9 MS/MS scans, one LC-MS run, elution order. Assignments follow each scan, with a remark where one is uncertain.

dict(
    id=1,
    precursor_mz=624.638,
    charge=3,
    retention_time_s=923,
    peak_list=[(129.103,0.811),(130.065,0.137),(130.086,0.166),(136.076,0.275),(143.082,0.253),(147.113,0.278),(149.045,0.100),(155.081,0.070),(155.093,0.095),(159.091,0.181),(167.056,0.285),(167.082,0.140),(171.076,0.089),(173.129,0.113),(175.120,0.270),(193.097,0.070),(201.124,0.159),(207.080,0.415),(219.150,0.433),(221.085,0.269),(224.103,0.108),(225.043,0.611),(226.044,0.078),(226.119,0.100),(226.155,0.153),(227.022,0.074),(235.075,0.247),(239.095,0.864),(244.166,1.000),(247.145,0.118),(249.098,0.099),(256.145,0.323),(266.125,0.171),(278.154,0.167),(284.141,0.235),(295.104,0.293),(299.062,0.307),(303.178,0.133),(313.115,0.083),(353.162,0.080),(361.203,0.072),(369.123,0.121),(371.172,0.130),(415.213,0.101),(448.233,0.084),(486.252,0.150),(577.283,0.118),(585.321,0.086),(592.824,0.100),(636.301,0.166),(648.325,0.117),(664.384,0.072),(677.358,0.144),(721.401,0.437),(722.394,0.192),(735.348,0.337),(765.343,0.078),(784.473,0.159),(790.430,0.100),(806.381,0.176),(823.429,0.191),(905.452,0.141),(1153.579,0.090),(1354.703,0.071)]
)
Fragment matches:
mz,ion
147.113,y1
278.154,y2
415.213,y3
486.252,y4
585.321,y5
823.429,y7
1153.579,y10
677.358,y12++
235.075,b2
129.103,y1-H2O
130.086,y1-NH3
171.076,b2-CH4SO
207.080,a2
159.091,immonium W
ID: M(+15.99)SPWSLDSKTHVAHMK as its M+1 isotope, 0.99

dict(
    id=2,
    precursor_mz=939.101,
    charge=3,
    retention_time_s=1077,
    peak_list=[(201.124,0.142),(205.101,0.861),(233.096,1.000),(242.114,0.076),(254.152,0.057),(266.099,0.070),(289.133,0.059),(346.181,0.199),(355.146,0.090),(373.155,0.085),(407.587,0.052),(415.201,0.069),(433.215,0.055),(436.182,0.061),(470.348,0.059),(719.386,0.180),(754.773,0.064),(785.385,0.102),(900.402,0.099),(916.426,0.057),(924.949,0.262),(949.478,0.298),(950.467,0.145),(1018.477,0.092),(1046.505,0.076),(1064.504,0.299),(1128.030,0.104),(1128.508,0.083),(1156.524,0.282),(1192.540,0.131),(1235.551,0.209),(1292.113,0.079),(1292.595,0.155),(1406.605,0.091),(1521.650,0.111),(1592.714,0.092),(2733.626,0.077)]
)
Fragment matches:
mz,ion
719.386,y7
949.478,y9
1064.504,y10
924.949,y17++
1128.030,y21++
1156.524,y22++
1235.551,y24++
1292.113,y25++
233.096,b2
346.181,b3
433.215,b4
1046.505,y10-H2O
916.426,y17-NH3++
415.201,b4-H2O
205.101,a2
201.124,IS internal
ID: TMISAGGYADTRPVESN(+0.98)DTEAGKSSNR, 0.85

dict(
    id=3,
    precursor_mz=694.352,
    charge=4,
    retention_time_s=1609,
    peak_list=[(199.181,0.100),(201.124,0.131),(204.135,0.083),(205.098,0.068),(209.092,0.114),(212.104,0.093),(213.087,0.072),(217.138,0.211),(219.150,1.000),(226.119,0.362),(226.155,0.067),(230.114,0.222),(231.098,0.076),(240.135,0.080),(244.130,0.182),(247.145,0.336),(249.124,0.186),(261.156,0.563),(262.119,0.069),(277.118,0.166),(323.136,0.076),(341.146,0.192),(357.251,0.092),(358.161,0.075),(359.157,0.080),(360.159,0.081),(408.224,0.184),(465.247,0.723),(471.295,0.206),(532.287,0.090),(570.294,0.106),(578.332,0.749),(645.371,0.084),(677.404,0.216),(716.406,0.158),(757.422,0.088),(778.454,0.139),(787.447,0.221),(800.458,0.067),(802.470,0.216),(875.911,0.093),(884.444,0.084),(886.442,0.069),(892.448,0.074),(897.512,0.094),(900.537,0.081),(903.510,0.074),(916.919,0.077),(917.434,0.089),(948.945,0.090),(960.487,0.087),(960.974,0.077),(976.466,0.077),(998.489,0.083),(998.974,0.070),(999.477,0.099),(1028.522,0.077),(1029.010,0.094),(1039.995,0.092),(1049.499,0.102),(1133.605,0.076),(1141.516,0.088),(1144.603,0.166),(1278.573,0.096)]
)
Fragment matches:
mz,ion
261.156,y2
408.224,y3
465.247,y4
578.332,y5
677.404,y6
778.454,y7
1028.522,y17++
247.145,b2
998.489,b16++
244.130,y2-NH3
1039.995,b17-H2O++
219.150,a2
201.124,TV internal
205.098,GF internal
212.104,TQ-H2O internal
213.087,ET-H2O internal
230.114,TQ internal
231.098,ET internal
249.124,FE-CO internal
262.119,FN internal
277.118,FE internal
341.146,ETQ-H2O internal
359.157,ETQ internal
ID: VFETQIHGKRFEMYNDTVLGFNK as its M+1 isotope, 0.40 / VFETQIHGKRFEMYN(+0.98)DTVLGFNK, 0.35 / VFETQ(+0.98)IHGKRFEMYNDTVLGFNK, 0.10
The extra dalton could be deamidation or an isotope peak.

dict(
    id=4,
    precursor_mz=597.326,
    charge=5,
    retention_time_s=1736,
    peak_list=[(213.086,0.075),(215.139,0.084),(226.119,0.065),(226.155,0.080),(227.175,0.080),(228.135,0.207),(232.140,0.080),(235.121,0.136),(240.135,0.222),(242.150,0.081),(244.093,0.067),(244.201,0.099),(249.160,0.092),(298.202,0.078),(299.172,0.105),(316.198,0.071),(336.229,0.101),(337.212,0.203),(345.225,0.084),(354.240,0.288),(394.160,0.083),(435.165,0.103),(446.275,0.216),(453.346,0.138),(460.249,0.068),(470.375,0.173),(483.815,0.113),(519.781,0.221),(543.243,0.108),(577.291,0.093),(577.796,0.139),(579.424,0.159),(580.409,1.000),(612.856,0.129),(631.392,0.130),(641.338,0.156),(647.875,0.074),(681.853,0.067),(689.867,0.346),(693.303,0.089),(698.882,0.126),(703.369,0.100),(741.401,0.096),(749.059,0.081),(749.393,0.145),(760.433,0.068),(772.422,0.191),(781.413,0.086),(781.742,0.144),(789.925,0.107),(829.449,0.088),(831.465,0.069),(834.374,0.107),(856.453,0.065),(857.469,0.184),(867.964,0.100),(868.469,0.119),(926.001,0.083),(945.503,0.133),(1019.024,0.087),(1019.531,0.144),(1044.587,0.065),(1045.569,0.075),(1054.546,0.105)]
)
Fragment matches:
mz,ion
483.815,y9++
612.856,y11++
698.882,y13++
772.422,y14++
857.469,y16++
926.001,y17++
1019.024,y19++
1054.546,y20++
703.369,y20+++
749.059,y21+++
781.413,y22+++
856.453,b25+++
689.867,y13-H2O++
228.135,GVA internal
240.135,PAA internal
242.150,VAA internal
299.172,ALN internal
749.393,y21+++ M+1
781.742,y22+++ M+1
1019.531,y19++ M+1
ID: IGVAALNPHAGEHGLFGDEEARVILPAAR as its M+2 isotope, 0.85

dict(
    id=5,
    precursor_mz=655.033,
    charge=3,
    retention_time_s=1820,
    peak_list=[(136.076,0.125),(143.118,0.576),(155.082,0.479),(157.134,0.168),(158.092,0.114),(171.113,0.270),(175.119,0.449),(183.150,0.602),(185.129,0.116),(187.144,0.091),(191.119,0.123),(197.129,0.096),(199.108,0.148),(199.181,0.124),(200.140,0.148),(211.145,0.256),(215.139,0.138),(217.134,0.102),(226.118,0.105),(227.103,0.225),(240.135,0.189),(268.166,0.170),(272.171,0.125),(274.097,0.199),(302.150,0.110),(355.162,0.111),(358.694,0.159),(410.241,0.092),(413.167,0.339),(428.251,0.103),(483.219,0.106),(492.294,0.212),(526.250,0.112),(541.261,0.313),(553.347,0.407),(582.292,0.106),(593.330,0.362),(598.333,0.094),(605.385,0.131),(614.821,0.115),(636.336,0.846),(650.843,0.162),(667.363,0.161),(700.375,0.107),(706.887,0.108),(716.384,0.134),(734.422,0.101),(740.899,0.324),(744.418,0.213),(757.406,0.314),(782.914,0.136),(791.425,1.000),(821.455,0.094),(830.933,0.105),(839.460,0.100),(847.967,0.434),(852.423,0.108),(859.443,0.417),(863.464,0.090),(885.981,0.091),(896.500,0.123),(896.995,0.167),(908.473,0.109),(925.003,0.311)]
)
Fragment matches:
mz,ion
175.119,y1
492.294,y4
734.422,y6
863.464,y7
667.363,y11++
740.899,y12++
791.425,y13++
847.967,y14++
896.500,y15++
925.003,y16++
171.113,b2
268.166,b3
158.092,y1-NH3
782.914,y13-NH3++
839.460,y14-NH3++
885.981,b16-NH3++
143.118,a2
896.995,y15++ M+1
ID: LGPLTFGRKEEEIFLGR as its M+1 isotope, 0.99

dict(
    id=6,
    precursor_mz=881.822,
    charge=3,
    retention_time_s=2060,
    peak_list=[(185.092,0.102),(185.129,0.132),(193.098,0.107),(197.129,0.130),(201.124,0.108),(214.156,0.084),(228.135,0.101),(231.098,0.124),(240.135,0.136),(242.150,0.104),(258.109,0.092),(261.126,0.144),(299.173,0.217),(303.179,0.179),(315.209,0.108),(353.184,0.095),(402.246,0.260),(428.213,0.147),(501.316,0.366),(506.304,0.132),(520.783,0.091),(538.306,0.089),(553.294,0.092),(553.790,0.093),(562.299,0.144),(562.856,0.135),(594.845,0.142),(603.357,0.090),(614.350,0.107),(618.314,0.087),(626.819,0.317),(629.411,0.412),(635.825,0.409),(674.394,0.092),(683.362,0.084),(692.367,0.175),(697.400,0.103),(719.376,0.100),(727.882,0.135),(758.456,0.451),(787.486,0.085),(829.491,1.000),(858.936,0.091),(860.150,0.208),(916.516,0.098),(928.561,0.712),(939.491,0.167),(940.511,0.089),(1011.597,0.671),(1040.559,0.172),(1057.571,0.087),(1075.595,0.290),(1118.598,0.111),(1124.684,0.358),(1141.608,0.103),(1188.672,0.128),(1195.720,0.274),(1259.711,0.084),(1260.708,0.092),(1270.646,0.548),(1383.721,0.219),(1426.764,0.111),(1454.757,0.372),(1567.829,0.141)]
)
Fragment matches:
mz,ion
303.179,y2
402.246,y3
501.316,y4
629.411,y5
315.209,y5++
758.456,y6
829.491,y7
928.561,y8
1075.595,y9
538.306,y9++
1188.672,y10
594.845,y10++
1259.711,y11
916.516,y16++
299.173,b3
428.213,b4
697.400,b6
939.491,b8
1040.559,b9
520.783,b9++
1141.608,b10
1270.646,b11
635.825,b11++
1383.721,b12
692.367,b12++
1454.757,b13
727.882,b13++
1567.829,b14
1011.597,y9-CH4SO
1057.571,y9-H2O
506.304,y9-CH4SO++
1124.684,y10-CH4SO
1195.720,y11-CH4SO
562.299,b10-H2O++
626.819,b11-H2O++
683.362,b12-H2O++
719.376,b13-NH3++
1426.764,a13
860.150,precursor-CH4SO+++
185.129,LA internal
228.135,VQ internal
231.098,TE internal
258.109,QE internal
261.126,LM(+15.99) internal
1260.708,y11 M+1
ID: AVQEIRNQTTELALM(+15.99)VAEKVVQR as its M+1 isotope, 0.99

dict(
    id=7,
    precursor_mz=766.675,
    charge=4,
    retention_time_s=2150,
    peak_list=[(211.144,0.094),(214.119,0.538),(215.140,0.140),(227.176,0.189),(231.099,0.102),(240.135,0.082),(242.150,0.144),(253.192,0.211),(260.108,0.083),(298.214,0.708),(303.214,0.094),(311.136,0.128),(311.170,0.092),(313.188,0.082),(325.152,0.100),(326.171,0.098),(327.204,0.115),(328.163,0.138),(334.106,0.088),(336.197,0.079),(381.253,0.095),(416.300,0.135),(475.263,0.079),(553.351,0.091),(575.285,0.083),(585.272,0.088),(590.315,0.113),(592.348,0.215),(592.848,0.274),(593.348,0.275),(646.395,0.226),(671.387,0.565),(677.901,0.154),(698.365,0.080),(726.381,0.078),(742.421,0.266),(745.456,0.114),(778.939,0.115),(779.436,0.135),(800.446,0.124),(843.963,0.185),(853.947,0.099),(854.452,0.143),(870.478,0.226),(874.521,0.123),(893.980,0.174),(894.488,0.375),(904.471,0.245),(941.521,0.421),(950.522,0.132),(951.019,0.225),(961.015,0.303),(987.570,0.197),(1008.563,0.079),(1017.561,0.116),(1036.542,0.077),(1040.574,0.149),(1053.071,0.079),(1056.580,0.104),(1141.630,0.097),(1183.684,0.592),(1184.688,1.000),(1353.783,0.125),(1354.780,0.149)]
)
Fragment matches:
mz,ion
475.263,y4
671.387,y6
336.197,y6++
742.421,y7
870.478,y8
941.521,y9
1040.574,y10
950.522,y27+++
214.119,b3
327.204,b4
1053.071,b21-NH3++
313.188,ALQ internal
328.163,QAQ internal
ID: AAALQAQQVAQEAVKSTVDLVAQAPVGKDR as its M+1 isotope, 0.80 / AAALQAQQVAQ(+0.98)EAVKSTVDLVAQAPVGKDR, 0.05
The extra dalton could be deamidation or an isotope peak.

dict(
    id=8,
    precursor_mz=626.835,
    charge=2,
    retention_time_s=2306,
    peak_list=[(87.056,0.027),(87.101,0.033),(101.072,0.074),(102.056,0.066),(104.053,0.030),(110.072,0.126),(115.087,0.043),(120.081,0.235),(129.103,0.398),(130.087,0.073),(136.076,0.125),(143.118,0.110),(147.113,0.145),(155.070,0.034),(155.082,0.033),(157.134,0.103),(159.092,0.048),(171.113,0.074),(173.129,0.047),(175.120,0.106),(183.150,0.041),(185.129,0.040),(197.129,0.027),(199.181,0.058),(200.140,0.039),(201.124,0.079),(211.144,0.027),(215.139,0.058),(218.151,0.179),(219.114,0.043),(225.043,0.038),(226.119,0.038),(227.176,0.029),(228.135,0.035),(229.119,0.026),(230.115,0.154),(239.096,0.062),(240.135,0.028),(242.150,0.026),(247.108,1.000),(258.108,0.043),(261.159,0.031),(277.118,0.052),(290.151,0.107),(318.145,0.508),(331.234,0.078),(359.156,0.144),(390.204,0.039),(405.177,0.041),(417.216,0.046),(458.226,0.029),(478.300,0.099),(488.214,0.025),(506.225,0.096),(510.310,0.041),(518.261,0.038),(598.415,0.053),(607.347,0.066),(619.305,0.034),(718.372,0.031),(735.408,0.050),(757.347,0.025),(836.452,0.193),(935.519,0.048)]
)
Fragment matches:
mz,ion
147.113,y1
218.151,y2
331.234,y3
478.300,y4
607.347,y5
735.408,y6
836.452,y7
935.519,y8
247.108,b2
318.145,b3
417.216,b4
518.261,b5
129.103,y1-H2O
130.087,y1-NH3
200.140,y2-H2O
201.124,y2-NH3
718.372,y6-NH3
757.347,b7-H2O
219.114,a2
290.151,a3
143.118,AV-CO internal
157.134,IA-CO internal
171.113,AV internal
185.129,IA internal
230.115,TQ internal
242.150,AAV internal
258.108,QE internal
261.159,FI internal
277.118,EF internal
359.156,TQE internal
390.204,EFI internal
405.177,QEF internal
458.226,VTQE internal
506.225,TQEF internal
101.072,immonium Q
102.056,immonium E
120.081,immonium F
ID: (+27.99)-FAAVTQEFIAK, 0.90

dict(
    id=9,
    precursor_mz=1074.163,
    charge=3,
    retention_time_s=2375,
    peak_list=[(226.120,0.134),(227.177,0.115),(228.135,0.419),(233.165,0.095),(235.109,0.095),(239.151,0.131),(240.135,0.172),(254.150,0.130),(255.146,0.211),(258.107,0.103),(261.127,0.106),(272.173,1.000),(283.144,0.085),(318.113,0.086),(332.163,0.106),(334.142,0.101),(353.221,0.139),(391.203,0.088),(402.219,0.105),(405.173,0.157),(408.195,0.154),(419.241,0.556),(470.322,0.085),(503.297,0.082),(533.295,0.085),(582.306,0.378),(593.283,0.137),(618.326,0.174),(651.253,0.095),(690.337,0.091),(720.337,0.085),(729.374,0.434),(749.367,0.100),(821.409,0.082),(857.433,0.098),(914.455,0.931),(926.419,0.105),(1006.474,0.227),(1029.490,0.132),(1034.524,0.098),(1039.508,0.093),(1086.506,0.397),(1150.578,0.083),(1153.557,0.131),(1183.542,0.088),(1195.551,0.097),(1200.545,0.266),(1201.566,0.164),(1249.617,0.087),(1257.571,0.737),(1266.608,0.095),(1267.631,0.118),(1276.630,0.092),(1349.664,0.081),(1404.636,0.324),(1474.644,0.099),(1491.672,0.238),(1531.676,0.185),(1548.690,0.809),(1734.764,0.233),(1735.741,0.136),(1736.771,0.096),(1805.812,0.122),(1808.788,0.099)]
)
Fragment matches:
mz,ion
272.173,y2
419.241,y3
582.306,y4
729.374,y5
857.433,y6
914.455,y7
1029.490,y8
1086.506,y9
1200.545,y10
1257.571,y11
1404.636,y12
1491.672,y13
1548.690,y14
1734.764,y15
1805.812,y16
228.135,b2
503.297,b4
618.326,b5
749.367,b6
1006.474,b9
255.146,y2-NH3
402.219,y3-NH3
283.144,y4-NH3++
1474.644,y13-NH3
1531.676,y14-NH3
1349.664,b12-CH4SO
235.109,SF internal
258.107,AGE internal
261.127,IM(+15.99) internal
318.113,DMA internal
332.163,IM(+15.99)A internal
334.142,GEF internal
408.195,FIM(+15.99) internal
ID: VQKFDMAGEFIM(+15.99)AWGSFGNGDGQFYFPR as its M+2 isotope, 0.99

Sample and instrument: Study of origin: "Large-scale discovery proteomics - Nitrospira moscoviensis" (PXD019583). Sample from Nitrospira moscoviensis. Sample details: strain: M-1; genome: NZ_CP011801.1; material: cells; medium: NOB mineral salts medium with nitrite; setting: membrane bioreactor, steady state; extract: membrane protein fraction (DDM solubilised). The enzyme used for digestion was trypsin. The instrument used was Q Exactive.